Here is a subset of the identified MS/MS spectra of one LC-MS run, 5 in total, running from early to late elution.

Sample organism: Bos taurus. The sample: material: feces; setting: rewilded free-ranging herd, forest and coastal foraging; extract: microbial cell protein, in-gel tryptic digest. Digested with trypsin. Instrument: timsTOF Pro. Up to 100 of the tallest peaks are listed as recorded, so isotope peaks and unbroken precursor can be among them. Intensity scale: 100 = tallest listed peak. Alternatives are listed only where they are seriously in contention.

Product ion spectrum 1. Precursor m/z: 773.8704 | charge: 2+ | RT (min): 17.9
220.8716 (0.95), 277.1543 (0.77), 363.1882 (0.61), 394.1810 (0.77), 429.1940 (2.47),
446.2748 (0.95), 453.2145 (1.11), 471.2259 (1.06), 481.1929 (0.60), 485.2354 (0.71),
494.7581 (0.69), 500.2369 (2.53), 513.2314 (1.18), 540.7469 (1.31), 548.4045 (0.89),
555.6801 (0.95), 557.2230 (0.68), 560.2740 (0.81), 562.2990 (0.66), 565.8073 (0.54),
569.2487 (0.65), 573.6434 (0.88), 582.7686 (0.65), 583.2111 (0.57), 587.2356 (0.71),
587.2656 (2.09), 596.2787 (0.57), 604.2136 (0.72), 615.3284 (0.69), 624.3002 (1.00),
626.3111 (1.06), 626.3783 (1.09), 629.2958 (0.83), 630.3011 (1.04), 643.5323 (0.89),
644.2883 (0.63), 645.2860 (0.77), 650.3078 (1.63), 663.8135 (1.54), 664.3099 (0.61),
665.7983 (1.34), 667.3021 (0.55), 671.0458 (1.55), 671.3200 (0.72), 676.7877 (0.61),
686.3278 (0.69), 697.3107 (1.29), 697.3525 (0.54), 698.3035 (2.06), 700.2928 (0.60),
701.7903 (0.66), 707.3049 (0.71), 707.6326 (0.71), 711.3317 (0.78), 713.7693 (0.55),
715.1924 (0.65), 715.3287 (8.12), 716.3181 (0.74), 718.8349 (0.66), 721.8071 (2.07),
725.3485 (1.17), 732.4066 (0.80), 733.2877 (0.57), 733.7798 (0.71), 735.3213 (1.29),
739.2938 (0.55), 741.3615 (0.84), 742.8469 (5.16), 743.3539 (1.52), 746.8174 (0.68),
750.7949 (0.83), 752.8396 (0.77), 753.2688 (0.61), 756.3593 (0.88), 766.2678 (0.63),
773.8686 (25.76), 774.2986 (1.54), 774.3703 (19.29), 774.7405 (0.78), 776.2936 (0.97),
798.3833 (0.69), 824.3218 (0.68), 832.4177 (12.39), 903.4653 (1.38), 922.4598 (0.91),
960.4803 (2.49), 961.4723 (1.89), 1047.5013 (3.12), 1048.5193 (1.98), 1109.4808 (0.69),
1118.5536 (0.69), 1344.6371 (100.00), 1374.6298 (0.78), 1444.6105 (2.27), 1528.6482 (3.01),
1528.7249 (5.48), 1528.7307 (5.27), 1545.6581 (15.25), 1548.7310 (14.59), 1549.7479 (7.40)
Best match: TTPEASGAPSSDAISR
Certainty: 0.90
Fragment matches: y14 1344.6371, precursor++ 773.8686, precursor++ M+1 774.3703, y8 832.4177, b8 715.3287, y11 1047.5013, b5 500.2369, y10 960.4803, b4 429.1940, b6 587.2656, y14-H2O++ 663.8135, y9 903.4653, b8-H2O 697.3107, internal PEASGA 513.2314, y13++ 624.3002, y4 446.2748, y12 1118.5536, b6-H2O 569.2487, b7 644.2883, y14-H2O++ M+1 664.3099

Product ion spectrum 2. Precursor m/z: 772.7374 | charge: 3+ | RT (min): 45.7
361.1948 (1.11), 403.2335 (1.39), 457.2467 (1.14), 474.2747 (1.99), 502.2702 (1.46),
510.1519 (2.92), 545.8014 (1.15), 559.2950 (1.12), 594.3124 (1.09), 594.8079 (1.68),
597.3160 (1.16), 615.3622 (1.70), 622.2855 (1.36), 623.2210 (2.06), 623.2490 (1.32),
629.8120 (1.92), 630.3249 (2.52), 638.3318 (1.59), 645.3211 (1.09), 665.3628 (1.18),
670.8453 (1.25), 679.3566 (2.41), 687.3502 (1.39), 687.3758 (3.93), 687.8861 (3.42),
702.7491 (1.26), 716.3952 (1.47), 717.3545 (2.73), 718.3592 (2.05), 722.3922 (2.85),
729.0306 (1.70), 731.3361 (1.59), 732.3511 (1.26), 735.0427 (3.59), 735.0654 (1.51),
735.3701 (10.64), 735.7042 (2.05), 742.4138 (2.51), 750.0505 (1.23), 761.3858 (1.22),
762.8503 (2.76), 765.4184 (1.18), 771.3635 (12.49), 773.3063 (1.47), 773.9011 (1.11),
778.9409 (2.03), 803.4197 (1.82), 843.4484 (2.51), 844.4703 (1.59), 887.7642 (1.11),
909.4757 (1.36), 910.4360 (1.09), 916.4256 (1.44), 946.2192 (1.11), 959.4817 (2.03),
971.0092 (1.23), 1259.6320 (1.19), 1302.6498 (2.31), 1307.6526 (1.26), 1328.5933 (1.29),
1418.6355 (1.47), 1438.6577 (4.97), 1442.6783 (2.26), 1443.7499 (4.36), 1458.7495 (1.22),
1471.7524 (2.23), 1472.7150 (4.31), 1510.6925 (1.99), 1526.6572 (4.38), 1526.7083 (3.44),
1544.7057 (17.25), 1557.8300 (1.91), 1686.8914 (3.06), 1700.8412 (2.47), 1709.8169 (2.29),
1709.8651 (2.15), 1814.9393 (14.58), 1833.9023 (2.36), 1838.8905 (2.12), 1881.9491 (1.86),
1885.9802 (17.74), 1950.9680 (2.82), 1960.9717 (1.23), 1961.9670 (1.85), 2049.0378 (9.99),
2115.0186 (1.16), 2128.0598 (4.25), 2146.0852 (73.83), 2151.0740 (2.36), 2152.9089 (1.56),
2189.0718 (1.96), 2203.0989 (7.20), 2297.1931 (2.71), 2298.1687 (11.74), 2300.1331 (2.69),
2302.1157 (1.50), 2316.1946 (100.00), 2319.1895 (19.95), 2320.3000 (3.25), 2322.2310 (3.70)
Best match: LGPYAEELRTQVDTQAQQLR
Certainty: 0.99
Fragment matches: precursor 2316.1946, y18 2146.0852, y16 1885.9802, y15 1814.9393, y17 2049.0378, y19 2203.0989, y12 1443.7499, b13 1472.7150, y18-H2O 2128.0598, y19+++ 735.0427, y12++ 722.3922, y14++ 843.4484, b12++ 679.3566, y13++ 778.9409, y8 959.4817, a5 474.2747, y5 615.3622, y7 844.4703, b5 502.2702, b12-NH3++ 670.8453

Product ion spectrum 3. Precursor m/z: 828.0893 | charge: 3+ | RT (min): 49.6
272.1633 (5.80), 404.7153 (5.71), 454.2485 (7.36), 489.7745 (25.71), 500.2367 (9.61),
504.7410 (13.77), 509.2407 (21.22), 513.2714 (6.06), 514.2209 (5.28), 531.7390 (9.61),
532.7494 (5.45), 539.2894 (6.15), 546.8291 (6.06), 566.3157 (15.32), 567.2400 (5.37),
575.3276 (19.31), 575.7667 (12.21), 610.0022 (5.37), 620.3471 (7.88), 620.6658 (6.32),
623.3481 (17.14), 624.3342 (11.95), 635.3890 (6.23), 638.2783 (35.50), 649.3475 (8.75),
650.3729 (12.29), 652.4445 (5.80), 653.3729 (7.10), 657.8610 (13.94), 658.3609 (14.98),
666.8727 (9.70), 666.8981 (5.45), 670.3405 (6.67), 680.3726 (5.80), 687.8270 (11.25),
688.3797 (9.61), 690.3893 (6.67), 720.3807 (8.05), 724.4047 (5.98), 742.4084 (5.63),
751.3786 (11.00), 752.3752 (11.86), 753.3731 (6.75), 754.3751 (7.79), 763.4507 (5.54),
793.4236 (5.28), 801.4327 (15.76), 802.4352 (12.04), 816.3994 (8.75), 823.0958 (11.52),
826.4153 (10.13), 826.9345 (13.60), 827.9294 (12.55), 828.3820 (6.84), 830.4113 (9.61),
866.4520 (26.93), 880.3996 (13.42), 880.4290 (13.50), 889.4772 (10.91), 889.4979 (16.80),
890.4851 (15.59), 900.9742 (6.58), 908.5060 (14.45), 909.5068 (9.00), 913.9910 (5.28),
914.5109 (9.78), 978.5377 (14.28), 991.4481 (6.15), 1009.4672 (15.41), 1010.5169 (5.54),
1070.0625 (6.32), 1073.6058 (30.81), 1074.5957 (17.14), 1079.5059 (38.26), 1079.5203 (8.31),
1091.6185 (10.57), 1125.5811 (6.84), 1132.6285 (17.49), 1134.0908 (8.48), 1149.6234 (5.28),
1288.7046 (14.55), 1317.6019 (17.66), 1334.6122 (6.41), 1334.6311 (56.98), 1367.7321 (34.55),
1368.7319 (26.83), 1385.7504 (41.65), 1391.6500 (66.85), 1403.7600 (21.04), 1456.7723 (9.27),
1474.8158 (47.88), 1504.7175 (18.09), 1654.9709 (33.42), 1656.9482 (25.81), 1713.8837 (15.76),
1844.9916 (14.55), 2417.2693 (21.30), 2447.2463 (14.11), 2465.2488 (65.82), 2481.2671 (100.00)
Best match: QSGAIIHTVALGPSAAQELEQM[Oxidation]SK
Certainty: 0.99
Fragment matches: y13 1391.6500, y12 1334.6311, b16 1474.8158, b15-H2O 1385.7504, y9 1079.5059, y5 638.2783, b11-H2O 1073.6058, b18++ 866.4520, b10++ 489.7745, y4 509.2407, b15 1403.7600, y14 1504.7175, y12-NH3 1317.6019, b13++ 623.3481, b11-NH3 1074.5957, b9-H2O 889.4979, b18-H2O 1713.8837, b9-NH3 890.4851, b12-NH3++ 566.3157, b14-NH3++ 658.3609, b19 1844.9916, b10 978.5377, b14-H2O++ 657.8610, y8++ 504.7410, y7 880.3996, y10++ 575.7667, y13-NH3++ 687.8270, y6 751.3786, b11 1091.6185, b14++ 666.8727, internal QELE 500.2367, y9-NH3++ 531.7390, b16-H2O 1456.7723, y22++ 1134.0908, b9++ 454.2485, y22-NH3++ 1125.5811, y20++ 1070.0625, y8-NH3 991.4481, internal TVA 272.1633, b8++ 404.7153, b17-NH3++ 793.4236, b19-H2O++ 913.9910

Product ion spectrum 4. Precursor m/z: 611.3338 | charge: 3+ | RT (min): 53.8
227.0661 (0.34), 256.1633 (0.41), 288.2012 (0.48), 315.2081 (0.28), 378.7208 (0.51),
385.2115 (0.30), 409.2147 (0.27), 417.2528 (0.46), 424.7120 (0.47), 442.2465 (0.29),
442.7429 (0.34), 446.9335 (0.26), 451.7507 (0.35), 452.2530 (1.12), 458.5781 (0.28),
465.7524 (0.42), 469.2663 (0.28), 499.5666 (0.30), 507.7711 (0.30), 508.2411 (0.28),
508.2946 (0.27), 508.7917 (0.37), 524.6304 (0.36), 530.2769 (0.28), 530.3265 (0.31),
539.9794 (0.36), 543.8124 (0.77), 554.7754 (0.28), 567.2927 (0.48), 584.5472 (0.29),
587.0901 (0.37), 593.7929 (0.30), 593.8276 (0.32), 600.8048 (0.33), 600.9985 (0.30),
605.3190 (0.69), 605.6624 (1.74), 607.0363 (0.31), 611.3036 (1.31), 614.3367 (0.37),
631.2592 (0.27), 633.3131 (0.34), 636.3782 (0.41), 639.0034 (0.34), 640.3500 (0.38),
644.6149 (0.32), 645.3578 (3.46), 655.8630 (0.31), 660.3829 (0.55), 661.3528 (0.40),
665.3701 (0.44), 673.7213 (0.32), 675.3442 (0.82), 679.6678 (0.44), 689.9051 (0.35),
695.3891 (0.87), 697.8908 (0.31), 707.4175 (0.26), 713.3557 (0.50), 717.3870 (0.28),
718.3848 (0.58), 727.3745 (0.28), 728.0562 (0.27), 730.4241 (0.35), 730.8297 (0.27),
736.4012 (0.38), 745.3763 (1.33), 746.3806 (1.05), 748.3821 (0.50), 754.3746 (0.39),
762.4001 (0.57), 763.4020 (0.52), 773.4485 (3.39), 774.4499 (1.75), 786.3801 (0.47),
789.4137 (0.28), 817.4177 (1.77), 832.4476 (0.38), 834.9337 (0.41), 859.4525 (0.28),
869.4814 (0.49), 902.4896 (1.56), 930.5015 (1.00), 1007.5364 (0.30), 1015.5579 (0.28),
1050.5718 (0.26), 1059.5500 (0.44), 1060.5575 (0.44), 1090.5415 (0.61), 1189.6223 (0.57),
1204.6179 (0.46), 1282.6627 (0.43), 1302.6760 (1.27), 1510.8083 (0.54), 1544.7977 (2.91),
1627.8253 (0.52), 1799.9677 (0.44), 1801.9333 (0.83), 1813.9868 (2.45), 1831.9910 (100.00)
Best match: FREELAALEKDIEIR
Certainty: 0.90
Fragment matches: precursor 1831.9910, y5 645.3578, y6 773.4485, b13 1544.7977, b7 817.4177, y6 M+1 774.4499, precursor-NH3+++ 605.6624, y7 902.4896, b11 1302.6760, b8 930.5015, b5 675.3442, y9++ 543.8124, y13-H2O 1510.8083, y6-NH3++ 378.7208, y2 288.2012, b9 1059.5500, b9 M+1 1060.5575, b8++ 465.7524, y7++ 451.7507, y7-H2O++ 442.7429, y4 530.3265, b9++ 530.2769, b7++ 409.2147, y8++ 508.2946

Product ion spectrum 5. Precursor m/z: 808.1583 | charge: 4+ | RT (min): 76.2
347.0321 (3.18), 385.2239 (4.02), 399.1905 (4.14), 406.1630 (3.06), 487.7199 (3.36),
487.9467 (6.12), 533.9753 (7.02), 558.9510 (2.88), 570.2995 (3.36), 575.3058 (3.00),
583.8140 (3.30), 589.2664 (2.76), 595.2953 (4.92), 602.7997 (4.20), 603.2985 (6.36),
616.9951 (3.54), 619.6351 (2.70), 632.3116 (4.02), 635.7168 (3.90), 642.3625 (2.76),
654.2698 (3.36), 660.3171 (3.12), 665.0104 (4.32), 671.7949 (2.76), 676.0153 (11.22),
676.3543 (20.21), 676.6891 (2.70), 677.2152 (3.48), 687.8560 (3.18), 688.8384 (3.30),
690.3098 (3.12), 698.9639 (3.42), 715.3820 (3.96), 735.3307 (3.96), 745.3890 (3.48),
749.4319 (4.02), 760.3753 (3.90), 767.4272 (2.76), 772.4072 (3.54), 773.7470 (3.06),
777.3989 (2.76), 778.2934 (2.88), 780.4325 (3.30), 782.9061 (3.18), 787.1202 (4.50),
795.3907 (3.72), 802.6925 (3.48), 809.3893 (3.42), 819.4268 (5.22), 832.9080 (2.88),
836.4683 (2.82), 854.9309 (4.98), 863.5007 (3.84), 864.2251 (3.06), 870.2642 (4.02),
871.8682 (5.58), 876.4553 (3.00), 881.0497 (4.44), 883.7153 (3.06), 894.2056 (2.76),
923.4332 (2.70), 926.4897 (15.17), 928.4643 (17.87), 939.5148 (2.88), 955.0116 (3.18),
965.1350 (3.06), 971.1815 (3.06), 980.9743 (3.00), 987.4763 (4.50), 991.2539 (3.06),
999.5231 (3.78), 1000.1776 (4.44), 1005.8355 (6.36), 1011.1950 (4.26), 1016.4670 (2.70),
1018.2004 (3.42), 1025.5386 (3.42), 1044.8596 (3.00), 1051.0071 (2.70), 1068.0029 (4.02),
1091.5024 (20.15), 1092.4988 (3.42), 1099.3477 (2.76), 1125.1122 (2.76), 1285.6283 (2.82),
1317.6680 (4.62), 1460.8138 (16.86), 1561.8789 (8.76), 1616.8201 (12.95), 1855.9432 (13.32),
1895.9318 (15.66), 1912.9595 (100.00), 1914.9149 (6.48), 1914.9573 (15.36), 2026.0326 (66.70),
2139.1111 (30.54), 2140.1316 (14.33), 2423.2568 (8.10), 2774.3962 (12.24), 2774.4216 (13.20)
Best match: SELSGNFEQVILGM[Oxidation]M[Oxidation]TPTVLYDVQELRK
Certainty: 0.90
Fragment matches: y16 1912.9595, y17 2026.0326, y18 2139.1111, y17+++ M+1 676.3543, b10 1091.5024, y15++ 928.4643, y12 1460.8138, y16-NH3 1895.9318, y18 M+1 2140.1316, y15 1855.9432, y17+++ 676.0153, y13 1561.8789, b12 1317.6680, b4-H2O 399.1905, b7 735.3307, b10 M+1 1092.4988, y14+++ 570.2995, y17+++ M+2 676.6891